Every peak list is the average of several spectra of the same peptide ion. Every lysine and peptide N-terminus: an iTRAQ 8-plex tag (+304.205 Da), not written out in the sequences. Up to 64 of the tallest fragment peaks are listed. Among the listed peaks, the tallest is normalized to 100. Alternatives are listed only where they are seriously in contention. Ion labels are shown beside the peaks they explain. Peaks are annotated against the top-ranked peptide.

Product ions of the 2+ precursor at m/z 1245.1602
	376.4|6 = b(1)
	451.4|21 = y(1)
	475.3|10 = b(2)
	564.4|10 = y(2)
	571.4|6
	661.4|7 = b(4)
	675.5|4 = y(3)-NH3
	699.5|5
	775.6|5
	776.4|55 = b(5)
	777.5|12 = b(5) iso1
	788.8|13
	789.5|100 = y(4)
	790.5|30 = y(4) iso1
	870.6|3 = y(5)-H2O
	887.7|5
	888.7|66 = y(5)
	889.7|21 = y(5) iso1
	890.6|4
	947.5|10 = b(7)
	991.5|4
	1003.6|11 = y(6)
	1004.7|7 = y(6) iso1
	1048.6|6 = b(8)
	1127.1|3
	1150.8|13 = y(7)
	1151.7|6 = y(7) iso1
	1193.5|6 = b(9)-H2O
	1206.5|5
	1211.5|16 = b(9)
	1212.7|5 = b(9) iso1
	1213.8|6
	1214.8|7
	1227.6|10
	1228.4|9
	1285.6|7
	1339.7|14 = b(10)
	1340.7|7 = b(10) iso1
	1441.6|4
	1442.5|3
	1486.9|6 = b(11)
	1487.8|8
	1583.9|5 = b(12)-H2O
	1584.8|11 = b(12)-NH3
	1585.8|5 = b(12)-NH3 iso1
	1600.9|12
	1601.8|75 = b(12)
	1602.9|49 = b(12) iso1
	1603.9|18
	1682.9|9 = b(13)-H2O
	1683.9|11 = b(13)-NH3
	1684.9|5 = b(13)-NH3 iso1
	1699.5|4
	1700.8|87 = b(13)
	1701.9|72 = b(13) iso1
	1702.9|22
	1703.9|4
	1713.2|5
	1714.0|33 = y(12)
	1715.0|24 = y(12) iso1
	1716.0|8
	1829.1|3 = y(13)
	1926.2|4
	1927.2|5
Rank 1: AVGEDGNTYQFDVPQIK
Certainty: 99%
Other candidates: -
Theoretical neutral mass: 2488.3059 Da
Explained intensity: 82%
Bonds covered: 13 of 16
Protein: Selenium-binding protein 2 (SBP2, Q93WN0)
Order not fixed by the main ion series: G3-E4, G6-N7, P14-Q15

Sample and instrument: The sample was taken from Arabidopsis thaliana. The data were collected using CID fragmentation. The fragment scans are low resolution (about ±0.5 m/z).